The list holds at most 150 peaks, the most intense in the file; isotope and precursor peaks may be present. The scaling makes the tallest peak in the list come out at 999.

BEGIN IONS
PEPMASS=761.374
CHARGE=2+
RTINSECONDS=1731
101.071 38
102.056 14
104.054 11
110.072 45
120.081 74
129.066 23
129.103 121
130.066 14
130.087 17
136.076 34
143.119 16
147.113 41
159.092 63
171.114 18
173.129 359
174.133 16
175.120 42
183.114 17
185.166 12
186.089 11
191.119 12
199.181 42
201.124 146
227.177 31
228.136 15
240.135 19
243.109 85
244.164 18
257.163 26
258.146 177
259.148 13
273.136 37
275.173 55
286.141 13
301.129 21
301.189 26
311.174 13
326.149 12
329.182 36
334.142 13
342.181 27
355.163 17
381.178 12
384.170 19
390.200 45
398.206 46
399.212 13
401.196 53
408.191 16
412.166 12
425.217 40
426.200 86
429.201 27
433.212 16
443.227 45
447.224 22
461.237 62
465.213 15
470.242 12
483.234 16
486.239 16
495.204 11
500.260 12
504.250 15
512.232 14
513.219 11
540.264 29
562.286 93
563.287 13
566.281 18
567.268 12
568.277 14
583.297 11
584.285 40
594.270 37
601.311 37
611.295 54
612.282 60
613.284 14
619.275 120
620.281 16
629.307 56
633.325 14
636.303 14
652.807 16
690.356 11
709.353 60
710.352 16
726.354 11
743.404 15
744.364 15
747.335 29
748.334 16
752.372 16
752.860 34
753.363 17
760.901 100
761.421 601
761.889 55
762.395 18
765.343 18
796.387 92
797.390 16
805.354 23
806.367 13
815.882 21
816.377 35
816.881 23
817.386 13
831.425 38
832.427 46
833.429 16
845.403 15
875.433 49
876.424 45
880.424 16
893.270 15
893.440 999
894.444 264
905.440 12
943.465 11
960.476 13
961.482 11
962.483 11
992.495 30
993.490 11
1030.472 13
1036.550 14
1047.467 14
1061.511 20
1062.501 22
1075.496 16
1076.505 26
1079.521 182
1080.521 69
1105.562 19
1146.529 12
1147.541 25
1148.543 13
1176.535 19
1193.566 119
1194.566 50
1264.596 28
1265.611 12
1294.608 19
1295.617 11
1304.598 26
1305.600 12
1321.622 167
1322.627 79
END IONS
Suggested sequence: TVGANWPSFTADQK, firm, 99%
Modifications: none
Share of listed intensity explained: 67%
Cleavages seen: 12 of 13
Protein match: Toluene tolerance family protein (DVU_1243, Q72CP0)
Residues: 80-93
Species: Nitratidesulfovibrio vulgaris
Measured neutral mass: 1520.733 Da
Interpreted peaks: imm Q 101.071 | imm F 120.081 | int GA 129.066 | y1-H2O 129.103 | y1-NH3 130.087 | y1 147.113 | imm W 159.092 | a2 173.129 | a2 isotope 174.133 | b2-H2O 183.114 | int AN 186.089 | b2 201.124 | int VGA 228.136 | b3-H2O 240.135 | int GAN 243.109 | y2-H2O 257.163 | b3 258.146 | b3 isotope 259.148 | int NW-CO 273.136 | y2 275.173 | int NW 301.129 | a4 301.189 | b4-H2O 311.174 | b4 329.182 | int VGAN 342.181 | y3 390.200 | b5-H2O 425.217 | b5-NH3 426.200 | int PSFT 433.212 | b5 443.227 | y8^2+ 447.224 | y4 461.237 | int PSFTA 504.250 | y9^2+ 540.264 | y5 562.286 | y5 isotope 563.287 | a6 601.311 | b6-H2O 611.295 | b6-NH3 612.282 | b6-NH3 isotope 613.284 | int PSFTAD 619.275 | int PSFTAD isotope 620.281 | b6 629.307 | y12-NH3^2+ 652.807 | y6 709.353 | y6 isotope 710.352 | b7 726.354 | precursor-H2O^2+ 752.372 | precursor-NH3^2+ 752.860 | precursor-NH3^2+ isotope 753.363 | y7 796.387 | y7 isotope 797.390 | y8-H2O 875.433 | y8 893.440 | y8 isotope 894.444 | b10 1061.511 | y9-NH3 1062.501 | y9 1079.521 | y9 isotope 1080.521 | y10-NH3 1176.535 | y10 1193.566 | y10 isotope 1194.566 | y11 1264.596 | y11 isotope 1265.611 | y12-NH3 1304.598 | y12-NH3 isotope 1305.600 | y12 1321.622 | y12 isotope 1322.627

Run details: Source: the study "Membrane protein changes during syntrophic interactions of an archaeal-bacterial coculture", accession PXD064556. Organisms in this study: Nitratidesulfovibrio vulgaris str. Hildenborough and Methanococcus maripaludis S2. Sample conditions: material: whole cells; medium: CCMA medium, anaerobic, 37 °C; time: stationary phase. Proteins were subjected to digestion with trypsin. The spectra come from Orbitrap Exploris 480, and fragmentation was by HCD.